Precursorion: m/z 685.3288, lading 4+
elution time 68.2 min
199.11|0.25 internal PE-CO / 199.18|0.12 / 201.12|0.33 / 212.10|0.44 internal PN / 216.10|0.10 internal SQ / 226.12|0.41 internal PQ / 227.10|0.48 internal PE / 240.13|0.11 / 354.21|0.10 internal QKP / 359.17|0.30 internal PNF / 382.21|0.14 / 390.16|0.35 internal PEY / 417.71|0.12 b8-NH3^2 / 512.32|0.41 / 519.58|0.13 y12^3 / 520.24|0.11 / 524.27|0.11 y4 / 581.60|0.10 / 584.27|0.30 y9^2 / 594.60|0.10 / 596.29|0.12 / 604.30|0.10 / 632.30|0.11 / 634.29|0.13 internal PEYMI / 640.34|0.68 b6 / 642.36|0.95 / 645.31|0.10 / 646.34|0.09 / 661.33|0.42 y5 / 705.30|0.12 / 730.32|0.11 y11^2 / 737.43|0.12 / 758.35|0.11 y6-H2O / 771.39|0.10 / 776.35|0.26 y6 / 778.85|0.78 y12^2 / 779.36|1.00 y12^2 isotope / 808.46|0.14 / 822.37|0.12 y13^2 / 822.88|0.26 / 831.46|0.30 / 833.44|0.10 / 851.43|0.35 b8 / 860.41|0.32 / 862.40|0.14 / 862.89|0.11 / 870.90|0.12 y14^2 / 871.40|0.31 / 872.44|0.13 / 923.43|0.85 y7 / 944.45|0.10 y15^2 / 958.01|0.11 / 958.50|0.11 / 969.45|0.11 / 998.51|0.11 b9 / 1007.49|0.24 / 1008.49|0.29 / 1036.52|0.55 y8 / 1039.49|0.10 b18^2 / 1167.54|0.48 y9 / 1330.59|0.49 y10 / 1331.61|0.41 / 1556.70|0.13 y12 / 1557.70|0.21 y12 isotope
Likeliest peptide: ASQKPQPNFPSPEYMIFDHEFTK (very high, 99%)
Modified residues: none
Theoretical neutral mass: 2737.2846 Da
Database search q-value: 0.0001
Source protein: General vesicular transport factor p115 (USO1, O60763)
Organism: Homo sapiens
Residues the ladder does not order: A1-Q6, P7-N8, E20-K23

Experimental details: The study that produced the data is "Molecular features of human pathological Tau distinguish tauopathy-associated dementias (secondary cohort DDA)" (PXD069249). The sample is from Homo sapiens. The sample: material: brain tissue, Brodmann area 39; extract: sarkosyl-insoluble fraction; clinical group: progressive supranuclear palsy. The protease used was trypsin. For these measurements the instrument was Q Exactive HF and fragmentation was done by HCD.